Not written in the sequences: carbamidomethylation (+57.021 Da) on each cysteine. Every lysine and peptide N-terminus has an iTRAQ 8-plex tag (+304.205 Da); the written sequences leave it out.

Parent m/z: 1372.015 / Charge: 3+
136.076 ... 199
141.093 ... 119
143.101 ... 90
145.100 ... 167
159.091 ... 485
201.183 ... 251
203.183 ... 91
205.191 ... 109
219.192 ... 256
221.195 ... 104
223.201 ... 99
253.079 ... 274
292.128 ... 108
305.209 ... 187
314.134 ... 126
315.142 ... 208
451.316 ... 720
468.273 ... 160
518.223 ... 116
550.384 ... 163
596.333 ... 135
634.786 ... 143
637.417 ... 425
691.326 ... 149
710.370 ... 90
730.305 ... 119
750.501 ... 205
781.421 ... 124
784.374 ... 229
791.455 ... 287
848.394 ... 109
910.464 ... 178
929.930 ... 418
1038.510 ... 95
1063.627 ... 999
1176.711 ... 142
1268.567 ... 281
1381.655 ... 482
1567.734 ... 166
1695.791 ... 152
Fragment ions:
y7 1063.63
y1 451.32
immonium W 159.09
b9 1381.66
y3 637.42
b8 1268.57
int(WQ) 315.14
y4 750.50
immonium Y 136.08
tag ion 305.21
b5 910.46
b10 1567.73
y2 550.38
b1 468.27
b11 1695.79
y8 1176.71
b2 596.33
int(PTD) 314.13
b4 781.42
int(QY) 292.13
b6 1038.51
b3 710.37
Peptide candidates: {"YQNAEQDDLWQYLTTAAYEDNTLPTDISVK": 0.99}
Modifications: only the fixed ones
Molecular formula: C169[13C]14H277N43[15N]2O62
Bond coverage: 16 of 29
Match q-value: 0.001
Source protein: Aminopeptidase (C7M84_014558, A0A423ST31)
Location: 522-551
Organism: Penaeus vannamei
Neutral mass: 4113.023 Da
Order not fixed by the main ion series: Y12-T22, P24-D26

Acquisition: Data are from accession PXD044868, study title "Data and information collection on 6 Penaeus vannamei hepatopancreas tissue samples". Derived from Penaeus vannamei. Sample details: material: hepatopancreas; treatment: white spot syndrome virus infection; time: 12 h post infection. The digest was prepared with trypsin. The peptides were measured on Q Exactive HF.